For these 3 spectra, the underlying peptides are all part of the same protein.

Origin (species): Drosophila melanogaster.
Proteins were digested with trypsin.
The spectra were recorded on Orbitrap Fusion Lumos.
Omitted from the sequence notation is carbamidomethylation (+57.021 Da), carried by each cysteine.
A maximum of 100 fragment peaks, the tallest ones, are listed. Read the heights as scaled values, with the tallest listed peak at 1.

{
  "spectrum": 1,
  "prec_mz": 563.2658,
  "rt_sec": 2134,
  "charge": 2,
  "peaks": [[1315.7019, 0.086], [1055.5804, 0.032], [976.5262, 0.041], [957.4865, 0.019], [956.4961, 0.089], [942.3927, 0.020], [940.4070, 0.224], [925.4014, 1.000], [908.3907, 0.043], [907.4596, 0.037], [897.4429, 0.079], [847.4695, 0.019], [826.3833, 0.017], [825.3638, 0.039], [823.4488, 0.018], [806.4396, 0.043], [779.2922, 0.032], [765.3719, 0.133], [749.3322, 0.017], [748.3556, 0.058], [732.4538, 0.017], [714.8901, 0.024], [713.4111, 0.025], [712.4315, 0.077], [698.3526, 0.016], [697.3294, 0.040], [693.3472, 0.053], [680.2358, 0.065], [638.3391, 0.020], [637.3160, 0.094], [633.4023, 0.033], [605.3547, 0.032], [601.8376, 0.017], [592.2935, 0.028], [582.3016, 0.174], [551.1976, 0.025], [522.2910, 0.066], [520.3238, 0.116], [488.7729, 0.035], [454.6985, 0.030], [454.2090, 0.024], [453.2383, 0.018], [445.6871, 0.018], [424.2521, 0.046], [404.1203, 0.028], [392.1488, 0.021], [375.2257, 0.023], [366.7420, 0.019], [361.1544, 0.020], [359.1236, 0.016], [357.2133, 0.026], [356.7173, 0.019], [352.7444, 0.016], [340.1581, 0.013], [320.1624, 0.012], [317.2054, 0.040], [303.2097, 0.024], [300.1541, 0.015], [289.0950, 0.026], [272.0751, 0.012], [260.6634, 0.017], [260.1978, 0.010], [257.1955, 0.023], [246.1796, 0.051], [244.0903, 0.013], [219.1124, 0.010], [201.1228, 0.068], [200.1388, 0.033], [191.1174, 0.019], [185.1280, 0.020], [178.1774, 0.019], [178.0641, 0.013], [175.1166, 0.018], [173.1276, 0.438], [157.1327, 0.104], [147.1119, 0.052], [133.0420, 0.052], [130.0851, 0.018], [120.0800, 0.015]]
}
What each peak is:
147.1119 y1+
246.1796 y2+
375.2257 y3+
522.2910 y4+
637.3160 y5+
765.3719 y6+
925.4014 y7+
201.1228 b2+
361.1544 b3+
130.0851 y1-NH3+
357.2133 y3-H2O+
748.3556 y6-NH3+
908.3907 y7-NH3+
454.6985 y7-NH3++
173.1276 a2+
244.0903 QD internal
289.0950 CQ internal
404.1203 CQD internal
120.0800 immonium F
133.0420 immonium C(cam)
Rank 1: SICQDFEVK
Conf.: firm

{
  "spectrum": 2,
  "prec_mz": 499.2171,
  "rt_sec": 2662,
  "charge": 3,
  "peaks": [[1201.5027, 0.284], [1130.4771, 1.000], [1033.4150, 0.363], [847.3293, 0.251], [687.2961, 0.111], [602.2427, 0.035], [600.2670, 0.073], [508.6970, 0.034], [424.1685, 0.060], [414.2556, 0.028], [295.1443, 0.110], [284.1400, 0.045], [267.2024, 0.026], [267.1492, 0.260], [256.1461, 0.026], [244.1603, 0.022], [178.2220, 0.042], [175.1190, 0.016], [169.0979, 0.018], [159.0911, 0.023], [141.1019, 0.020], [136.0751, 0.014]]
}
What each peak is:
175.1190 y1+
600.2670 y4+
687.2961 y5+
847.3293 y6+
424.1685 y6++
1201.5027 y9+
295.1443 b2+
508.6970 y7-NH3++
267.1492 a2+
141.1019 AP-CO internal
169.0979 AP internal
256.1461 PW-CO internal
284.1400 PW internal
159.0911 immonium W
Rank 1: FFAPWCSHCQR
Conf.: firm

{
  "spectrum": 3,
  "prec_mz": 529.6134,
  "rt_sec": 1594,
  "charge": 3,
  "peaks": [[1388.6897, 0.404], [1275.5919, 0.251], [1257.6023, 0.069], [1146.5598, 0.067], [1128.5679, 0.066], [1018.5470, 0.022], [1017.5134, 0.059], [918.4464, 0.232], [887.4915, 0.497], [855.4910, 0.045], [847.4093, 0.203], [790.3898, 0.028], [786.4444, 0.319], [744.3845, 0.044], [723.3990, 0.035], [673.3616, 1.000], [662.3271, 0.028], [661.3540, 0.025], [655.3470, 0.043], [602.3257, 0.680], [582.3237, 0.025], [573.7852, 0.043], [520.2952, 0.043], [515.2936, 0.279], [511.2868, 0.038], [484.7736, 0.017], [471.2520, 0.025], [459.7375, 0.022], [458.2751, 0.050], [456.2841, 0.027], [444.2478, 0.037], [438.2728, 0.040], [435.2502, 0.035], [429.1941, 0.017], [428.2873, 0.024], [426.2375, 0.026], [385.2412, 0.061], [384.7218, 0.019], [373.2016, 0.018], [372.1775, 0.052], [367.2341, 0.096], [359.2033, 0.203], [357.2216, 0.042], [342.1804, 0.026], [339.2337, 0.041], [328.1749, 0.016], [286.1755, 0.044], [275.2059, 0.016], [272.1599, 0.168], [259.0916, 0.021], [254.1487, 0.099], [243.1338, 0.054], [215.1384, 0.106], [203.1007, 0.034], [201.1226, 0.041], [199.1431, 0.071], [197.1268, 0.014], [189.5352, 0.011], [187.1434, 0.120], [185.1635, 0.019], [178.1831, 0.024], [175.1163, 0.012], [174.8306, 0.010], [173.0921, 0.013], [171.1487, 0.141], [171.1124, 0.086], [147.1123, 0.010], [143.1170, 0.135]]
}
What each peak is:
147.1123 y1+
275.2059 y2+
661.3540 y6+
790.3898 y7+
847.4093 y8+
918.4464 y9+
459.7375 y9++
1017.5134 y10+
1146.5598 y11+
573.7852 y11++
1275.5919 y12+
1388.6897 y13+
744.3845 y14++
199.1431 b2+
1128.5679 y11-H2O+
1257.6023 y12-H2O+
171.1487 a2+
372.1775 IEE internal
429.1941 EEVA internal
Rank 1: VVIEEVAGEEDAAKK
Conf.: firm

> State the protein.
Thioredoxin domain-containing protein 5 homolog (prtp, Q9VYV3).

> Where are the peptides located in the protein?
FFAPWCSHCQR (189-199), SICQDFEVK (229-237), VVIEEVAGEEDAAKK (287-301).

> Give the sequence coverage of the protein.
Residue count: 35 covered of 416 total (8%).